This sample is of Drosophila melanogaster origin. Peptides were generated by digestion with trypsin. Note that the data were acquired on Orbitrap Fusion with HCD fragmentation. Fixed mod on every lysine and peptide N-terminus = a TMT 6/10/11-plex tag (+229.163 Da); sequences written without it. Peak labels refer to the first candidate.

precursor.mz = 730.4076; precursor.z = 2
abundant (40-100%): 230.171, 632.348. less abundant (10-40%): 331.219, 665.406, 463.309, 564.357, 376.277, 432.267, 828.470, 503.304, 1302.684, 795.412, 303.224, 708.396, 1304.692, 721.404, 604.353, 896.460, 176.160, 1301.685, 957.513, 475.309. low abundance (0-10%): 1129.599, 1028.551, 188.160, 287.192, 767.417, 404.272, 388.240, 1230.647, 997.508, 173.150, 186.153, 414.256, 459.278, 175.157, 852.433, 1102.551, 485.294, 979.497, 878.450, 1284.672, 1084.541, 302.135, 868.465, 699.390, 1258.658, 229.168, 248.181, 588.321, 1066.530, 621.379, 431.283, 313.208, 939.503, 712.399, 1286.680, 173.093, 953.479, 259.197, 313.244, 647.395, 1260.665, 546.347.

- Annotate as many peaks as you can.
  230.171 tag ion, 632.348 b4, 331.219 b1, 665.406 y4, 463.309 y2, 564.357 y3, 376.277 y1, 432.267 b2, 828.470 y5, 503.304 b3, 795.412 b5, 303.224 a1, 721.404 parent-18^2+, 604.353 a4, 896.460 b6, 957.513 y6, 475.309 a3, 1129.599 y8, 1028.551 y7, 767.417 a5, 404.272 a2, 997.508 b7, 414.256 b2-18, 485.294 b3-18, 979.497 b7-18, 878.450 b6-18, 1084.541 b8, 302.135 internal TAE, 868.465 a6, 1066.530 b8-18, 939.503 y6-18, 173.093 internal TA, 647.395 y4-18, 546.347 y3-18

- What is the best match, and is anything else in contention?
  1. TTAEYTTSK (0.99)

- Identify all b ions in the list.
  b1, b2, b3, b4, b5, b6, b7 and b8.

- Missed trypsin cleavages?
  Zero.

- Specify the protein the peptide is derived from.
  IP11926p (Dmel\CG11893, Q9VBT2), residues 63 to 71.

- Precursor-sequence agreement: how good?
  The expected m/z is 730.4059, making the error +2.4 ppm.